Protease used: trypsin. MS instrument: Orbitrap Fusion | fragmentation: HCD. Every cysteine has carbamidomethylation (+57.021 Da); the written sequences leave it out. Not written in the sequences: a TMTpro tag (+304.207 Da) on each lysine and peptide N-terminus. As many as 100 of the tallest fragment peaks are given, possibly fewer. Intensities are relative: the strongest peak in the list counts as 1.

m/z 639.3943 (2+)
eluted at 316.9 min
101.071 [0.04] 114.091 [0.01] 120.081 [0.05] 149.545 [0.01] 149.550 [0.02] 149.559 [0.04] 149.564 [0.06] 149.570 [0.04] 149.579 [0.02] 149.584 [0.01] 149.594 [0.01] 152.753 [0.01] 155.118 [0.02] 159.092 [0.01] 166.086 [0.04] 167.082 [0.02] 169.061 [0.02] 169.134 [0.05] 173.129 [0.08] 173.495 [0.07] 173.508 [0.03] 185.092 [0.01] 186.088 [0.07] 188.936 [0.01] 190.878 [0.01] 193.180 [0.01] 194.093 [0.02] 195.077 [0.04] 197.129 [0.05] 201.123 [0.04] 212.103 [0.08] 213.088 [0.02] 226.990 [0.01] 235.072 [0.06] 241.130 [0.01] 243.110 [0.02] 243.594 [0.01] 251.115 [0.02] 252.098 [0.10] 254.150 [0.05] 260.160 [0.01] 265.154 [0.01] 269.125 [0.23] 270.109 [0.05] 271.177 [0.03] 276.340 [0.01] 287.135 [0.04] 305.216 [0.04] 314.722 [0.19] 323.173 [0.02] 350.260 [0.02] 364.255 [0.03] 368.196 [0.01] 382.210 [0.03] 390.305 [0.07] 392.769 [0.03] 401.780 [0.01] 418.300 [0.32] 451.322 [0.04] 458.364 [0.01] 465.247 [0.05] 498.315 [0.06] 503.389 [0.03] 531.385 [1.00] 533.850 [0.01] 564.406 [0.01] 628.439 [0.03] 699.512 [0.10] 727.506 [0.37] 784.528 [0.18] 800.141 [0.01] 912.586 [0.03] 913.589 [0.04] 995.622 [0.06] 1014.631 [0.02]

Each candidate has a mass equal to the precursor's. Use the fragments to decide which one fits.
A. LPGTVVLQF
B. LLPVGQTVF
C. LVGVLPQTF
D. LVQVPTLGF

Answer B: LLPVGQTVF.

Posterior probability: 0.99
Peak assignments: y1 (166.086) | y2 (265.154) | b1 (418.300) | b2 (531.385) | b3 (628.439) | b4 (727.506) | b5 (784.528) | b6 (912.586) | b7-H2O (995.622) | a1 (390.305) | a2 (503.389) | a4 (699.512) | int(PV-CO) (169.134) | int(TV-CO) (173.129) | int(GQ) (186.088) | int(PV) (197.129) | int(TV) (201.123) | int(PVG) (254.150) | int(GQT-H2O) (269.125) | int(GQT) (287.135) | int(PVGQ) (382.210) | imm(Q) (101.071) | imm(F) (120.081) | whole tag (305.216)